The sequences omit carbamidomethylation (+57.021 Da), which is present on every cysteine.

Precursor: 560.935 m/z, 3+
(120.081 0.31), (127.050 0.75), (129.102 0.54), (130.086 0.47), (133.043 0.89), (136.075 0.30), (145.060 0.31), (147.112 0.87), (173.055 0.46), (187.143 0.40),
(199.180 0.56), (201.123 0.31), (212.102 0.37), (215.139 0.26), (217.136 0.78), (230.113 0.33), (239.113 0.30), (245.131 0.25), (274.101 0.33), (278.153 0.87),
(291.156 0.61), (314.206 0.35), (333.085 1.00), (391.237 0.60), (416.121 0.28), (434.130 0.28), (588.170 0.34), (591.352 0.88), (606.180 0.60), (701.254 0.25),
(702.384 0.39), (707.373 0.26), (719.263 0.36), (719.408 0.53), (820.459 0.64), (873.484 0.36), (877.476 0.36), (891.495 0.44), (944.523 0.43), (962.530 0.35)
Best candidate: GDCGDTLAATQSLLMK [0.99]
Modifications: only the fixed ones
Calculated monoisotopic mass: 1679.7859 Da
Bond coverage: 11 of 15
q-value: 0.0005
Order taken from the database: G1-D2, G4-T6, S12-L13
Annotation: {"333.085": "b3", "133.043": "immonium C(cam)", "591.352": "y5", "278.153": "y2", "147.112": "y1", "217.136": "int(LM-CO)", "820.459": "y7", "606.180": "b6", "391.237": "y3", "129.102": "y1-H2O", "719.408": "y6", "130.086": "y1-NH3", "173.055": "b2", "891.495": "y8", "944.523": "y9-H2O", "187.143": "int(TL-CO)", "702.384": "y6-NH3", "212.102": "int(TQ-H2O)", "873.484": "y8-H2O", "719.263": "b7", "314.206": "int(SLL)", "962.530": "y9", "588.170": "b6-H2O", "274.101": "int(GDT)", "230.113": "int(TQ)", "145.060": "a2", "201.123": "int(SL)", "434.130": "int(CGDT)", "215.139": "int(TL)", "245.131": "int(LM)", "701.254": "b7-H2O"}

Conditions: The peptides come from proteins digested with trypsin. Run on Q Exactive HF, fragmented with HCD.